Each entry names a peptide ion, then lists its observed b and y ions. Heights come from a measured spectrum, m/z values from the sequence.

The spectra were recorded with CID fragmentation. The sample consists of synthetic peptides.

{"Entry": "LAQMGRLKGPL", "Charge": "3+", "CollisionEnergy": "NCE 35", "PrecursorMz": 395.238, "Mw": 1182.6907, "peaks": {"535.81": [529, "y10²⁺"],"527.36": [40, "y5"],"526.81": [30, "b10²⁺"],"501.25": [450, "b5"],"500.29": [999, "y9²⁺"],"436.26": [170, "y8²⁺"],"385.72": [50, "b7²⁺"],"370.74": [50, "y7²⁺"],"313.19": [20, "b3"],"286.18": [20, "y3"],"185.13": [150, "b2"]}}

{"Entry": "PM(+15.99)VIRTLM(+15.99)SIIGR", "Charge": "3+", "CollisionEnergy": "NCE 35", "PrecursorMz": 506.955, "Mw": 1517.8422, "peaks": {"711.40": [205, "y12²⁺"],"692.38": [55, "y6"],"637.88": [999, "y11²⁺"],"588.35": [274, "y10²⁺"],"545.34": [96, "y5"],"531.81": [96, "y9²⁺"],"487.76": [123, "b8²⁺"],"458.31": [41, "y4"],"457.25": [14, "b4"],"414.24": [55, "b7²⁺"],"357.70": [27, "b6²⁺"],"346.69": [14, "y6²⁺"],"345.22": [96, "y3"],"344.16": [27, "b3"],"245.10": [96, "b2"]}}

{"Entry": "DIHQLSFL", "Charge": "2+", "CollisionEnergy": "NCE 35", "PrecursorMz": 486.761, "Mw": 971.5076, "peaks": {"841.42": [919, "b7"],"744.40": [140, "y6"],"694.35": [999, "b6"],"607.34": [739, "y5"],"494.24": [40, "b4"],"479.29": [40, "y4"],"429.25": [60, "y7²⁺"],"421.21": [669, "b7²⁺"],"366.20": [410, "y3"],"347.68": [120, "b6²⁺"],"279.17": [829, "y2"],"229.12": [40, "b2"]}}

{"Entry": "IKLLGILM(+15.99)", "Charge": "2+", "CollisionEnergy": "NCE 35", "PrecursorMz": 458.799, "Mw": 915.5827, "peaks": {"803.51": [50, "y7"],"751.54": [340, "b7"],"675.41": [200, "y6"],"638.46": [739, "b6"],"562.33": [100, "y5"],"525.38": [80, "b5"],"468.35": [270, "b4"],"449.24": [999, "y4"],"402.26": [20, "y7²⁺"],"392.22": [90, "y3"],"376.28": [30, "b7²⁺"],"355.27": [110, "b3"],"279.14": [839, "y2"],"263.19": [20, "b5²⁺"],"242.19": [130, "b2"],"166.05": [320, "y1"]}}

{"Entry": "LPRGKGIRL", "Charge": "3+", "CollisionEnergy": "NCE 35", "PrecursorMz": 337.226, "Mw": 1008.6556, "peaks": {"458.31": [70, "y4"],"448.79": [999, "y8²⁺"],"439.79": [50, "b8²⁺"],"401.29": [20, "y3"],"400.27": [30, "y7²⁺"],"293.71": [30, "y5²⁺"],"288.20": [10, "y2"],"276.68": [50, "b5²⁺"]}}

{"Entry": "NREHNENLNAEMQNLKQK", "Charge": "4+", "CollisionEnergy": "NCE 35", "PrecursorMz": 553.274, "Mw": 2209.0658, "peaks": {"1018.53": [28, "y8"],"1007.47": [42, "b8"],"968.46": [69, "b16²⁺"],"905.95": [55, "y15²⁺"],"904.41": [139, "b15²⁺"],"894.38": [42, "b7"],"889.49": [111, "y7"],"847.87": [97, "b14²⁺"],"837.42": [97, "y14²⁺"],"790.85": [69, "b13²⁺"],"780.34": [264, "b6"],"758.45": [139, "y6"],"726.82": [111, "b12²⁺"],"715.87": [527, "y12²⁺"],"699.35": [97, "y17³⁺"],"688.66": [97, "b17³⁺"],"661.30": [486, "b11²⁺"],"658.85": [375, "y11²⁺"],"651.30": [55, "b5"],"647.31": [125, "y16³⁺"],"645.97": [69, "b16³⁺"],"630.39": [222, "y5"],"604.30": [69, "y15³⁺"],"603.28": [55, "b15³⁺"],"602.31": [430, "y10²⁺"],"596.78": [444, "b10²⁺"],"565.58": [28, "b14³⁺"],"561.26": [125, "b9²⁺"],"558.61": [14, "y14³⁺"],"545.29": [999, "y9²⁺"],"537.25": [389, "b4"],"527.57": [153, "b13³⁺"],"520.60": [139, "y13³⁺"],"516.35": [180, "y4"],"509.77": [166, "y8²⁺"],"504.24": [416, "b8²⁺"],"484.88": [69, "b12³⁺"],"477.59": [69, "y12³⁺"],"447.69": [319, "b7²⁺"],"445.25": [375, "y7²⁺"],"441.20": [42, "b11³⁺"],"439.57": [333, "y11³⁺"],"403.27": [139, "y3"],"401.88": [14, "y10³⁺"],"400.19": [69, "b3"],"398.19": [42, "b10³⁺"],"390.67": [291, "b6²⁺"],"379.73": [42, "y6²⁺"],"374.51": [55, "b9³⁺"],"363.86": [28, "y9³⁺"],"340.18": [14, "y8³⁺"],"336.49": [14, "b8³⁺"],"326.15": [333, "b5²⁺"],"315.70": [28, "y5²⁺"],"298.80": [28, "b7³⁺"],"297.17": [14, "y7³⁺"],"275.17": [69, "y2"],"271.15": [42, "b2"],"269.13": [69, "b4²⁺"],"260.78": [28, "b6³⁺"],"258.68": [28, "y4²⁺"],"210.80": [28, "y5³⁺"],"172.79": [14, "y4³⁺"]}}

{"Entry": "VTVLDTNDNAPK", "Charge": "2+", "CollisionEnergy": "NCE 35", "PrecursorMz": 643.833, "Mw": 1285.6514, "peaks": {"1187.59": [10, "y11"],"1086.54": [280, "y10"],"1043.50": [330, "b10"],"987.47": [619, "y9"],"972.46": [50, "b9"],"874.39": [999, "y8"],"858.42": [70, "b8"],"759.36": [330, "y7"],"743.39": [30, "b7"],"658.32": [140, "y6"],"629.35": [50, "b6"],"594.30": [100, "y11²⁺"],"544.27": [609, "y5"],"528.30": [120, "b5"],"494.24": [40, "y9²⁺"],"429.25": [90, "y4"],"413.28": [160, "b4"],"315.20": [70, "y3"],"300.19": [80, "b3"],"244.17": [200, "y2"],"201.12": [40, "b2"]}}

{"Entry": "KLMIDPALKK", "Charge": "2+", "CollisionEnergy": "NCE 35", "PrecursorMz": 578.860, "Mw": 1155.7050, "peaks": {"1028.62": [210, "y9"],"1010.61": [150, "b9"],"915.53": [280, "y8"],"882.51": [150, "b8"],"784.49": [120, "y7"],"769.43": [40, "b7"],"671.41": [90, "y6"],"601.34": [569, "b5"],"556.38": [999, "y5"],"514.81": [250, "y9²⁺"],"505.81": [20, "b9²⁺"],"486.31": [50, "b4"],"459.33": [10, "y4"],"458.27": [30, "y8²⁺"],"392.75": [30, "y7²⁺"],"388.29": [10, "y3"],"373.23": [40, "b3"],"275.21": [20, "y2"],"242.19": [40, "b2"]}}

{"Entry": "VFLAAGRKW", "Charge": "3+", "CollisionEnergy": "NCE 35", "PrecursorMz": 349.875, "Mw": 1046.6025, "peaks": {"474.77": [350, "y8²⁺"],"431.27": [10, "b4"],"401.24": [999, "y7²⁺"],"344.70": [20, "y6²⁺"],"309.18": [20, "y5²⁺"],"247.14": [120, "b2"]}}

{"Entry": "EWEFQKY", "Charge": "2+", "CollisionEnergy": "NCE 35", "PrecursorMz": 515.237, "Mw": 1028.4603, "peaks": {"900.43": [20, "y6"],"848.39": [809, "b6"],"720.30": [360, "b5"],"714.35": [200, "y5"],"592.24": [80, "b4"],"585.30": [639, "y4"],"450.72": [50, "y6²⁺"],"445.17": [90, "b3"],"438.23": [709, "y3"],"424.70": [699, "b6²⁺"],"357.68": [50, "y5²⁺"],"316.13": [100, "b2"],"310.18": [929, "y2"],"293.16": [100, "y4²⁺"],"182.08": [999, "y1"]}}

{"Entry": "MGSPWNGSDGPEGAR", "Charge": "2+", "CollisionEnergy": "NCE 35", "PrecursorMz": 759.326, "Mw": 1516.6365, "peaks": {"1343.53": [30, "b14"],"1272.49": [10, "b13"],"1242.55": [60, "y12"],"1215.47": [40, "b12"],"1145.50": [60, "y11"],"989.38": [20, "b10"],"959.42": [250, "y10"],"932.36": [130, "b9"],"845.37": [300, "y9"],"817.33": [10, "b8"],"788.35": [110, "y8"],"730.30": [30, "b7"],"701.32": [130, "y7"],"693.81": [50, "y14²⁺"],"673.28": [60, "b6"],"665.29": [220, "y13²⁺"],"621.78": [999, "y12²⁺"],"586.29": [320, "y6"],"573.25": [20, "y11²⁺"],"559.23": [60, "b5"],"529.27": [60, "y5"],"303.18": [60, "y3"]}}

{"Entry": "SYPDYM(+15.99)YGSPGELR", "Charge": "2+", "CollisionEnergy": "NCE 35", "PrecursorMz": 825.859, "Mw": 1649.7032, "peaks": {"1400.62": [30, "y12"],"1188.54": [20, "y10"],"1080.40": [30, "b9"],"1025.47": [30, "y9"],"936.34": [20, "b7"],"878.44": [40, "y8"],"773.28": [20, "b6"],"715.37": [40, "y7"],"700.81": [999, "y12²⁺"],"658.35": [20, "y6"],"571.32": [90, "y5"],"288.20": [10, "y2"]}}

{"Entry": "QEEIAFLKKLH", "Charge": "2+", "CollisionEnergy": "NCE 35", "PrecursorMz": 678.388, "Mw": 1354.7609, "peaks": {"1200.70": [380, "b10"],"1098.67": [95, "y9"],"1087.61": [143, "b9"],"969.62": [190, "y8"],"959.52": [95, "b8"],"856.54": [428, "y7"],"831.42": [143, "b7"],"785.50": [380, "y6"],"718.34": [143, "b6"],"638.43": [333, "y5"],"614.36": [190, "y10²⁺"],"600.85": [999, "b10²⁺"],"571.27": [95, "b5"],"549.84": [238, "y9²⁺"],"544.31": [95, "b9²⁺"],"525.35": [380, "y4"],"500.24": [95, "b4"],"485.32": [143, "y8²⁺"],"480.26": [95, "b8²⁺"],"428.77": [95, "y7²⁺"],"397.26": [714, "y3"],"387.15": [48, "b3"],"269.16": [95, "y2"],"258.11": [48, "b2"]}}